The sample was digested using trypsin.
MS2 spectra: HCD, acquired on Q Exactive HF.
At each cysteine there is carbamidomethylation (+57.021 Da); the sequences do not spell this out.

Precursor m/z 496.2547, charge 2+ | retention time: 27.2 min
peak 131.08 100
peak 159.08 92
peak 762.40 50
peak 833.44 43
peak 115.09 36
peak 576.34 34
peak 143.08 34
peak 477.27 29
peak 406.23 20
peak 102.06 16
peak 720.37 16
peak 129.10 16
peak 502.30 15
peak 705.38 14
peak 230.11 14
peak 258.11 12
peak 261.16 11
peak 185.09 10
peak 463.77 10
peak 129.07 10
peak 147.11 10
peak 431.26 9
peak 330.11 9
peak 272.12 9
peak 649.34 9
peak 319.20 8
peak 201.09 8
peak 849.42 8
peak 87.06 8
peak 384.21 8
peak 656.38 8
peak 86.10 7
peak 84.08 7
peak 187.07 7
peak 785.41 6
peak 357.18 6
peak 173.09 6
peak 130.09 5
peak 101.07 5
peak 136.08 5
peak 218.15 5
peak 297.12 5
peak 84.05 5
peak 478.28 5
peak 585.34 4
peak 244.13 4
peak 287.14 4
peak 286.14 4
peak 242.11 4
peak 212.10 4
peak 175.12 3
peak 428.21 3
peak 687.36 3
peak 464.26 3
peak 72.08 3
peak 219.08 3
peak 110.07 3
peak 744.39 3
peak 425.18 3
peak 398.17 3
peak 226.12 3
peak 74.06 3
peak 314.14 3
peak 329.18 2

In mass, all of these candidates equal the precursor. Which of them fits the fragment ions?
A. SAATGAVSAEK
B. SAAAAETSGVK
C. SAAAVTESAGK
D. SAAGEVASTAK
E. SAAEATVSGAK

D, which is SAAGEVASTAK.

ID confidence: high
Annotated peaks:
131.08 → a2
159.08 → b2
762.40 → y8
833.44 → y9
576.34 → y6
477.27 → y5
406.23 → y4
102.06 → imm. E
129.10 → y1-H2O
705.38 → y7
230.11 → b3
258.11 → internal-AGE
129.07 → internal-AG
147.11 → y1
319.20 → y3
84.08 → imm. K-NH3
187.07 → internal-GE
357.18 → internal-AGEV
173.09 → internal-TA
130.09 → y1-NH3
101.07 → internal-AG-CO
218.15 → y2
84.05 → imm. E-H2O
287.14 → b4
286.14 → internal-GEV
212.10 → b3-H2O
72.08 → imm. V
744.39 → y8-H2O
398.17 → b5-H2O
74.06 → imm. T
Probable co-eluting peptide: AAEAM(ox)AGLNK (2+, m/z 496.25): b2 143.08, y2 261.16, b3 272.12, y4 431.26, y5 502.30, y6 649.34, y7 720.37, y8 849.42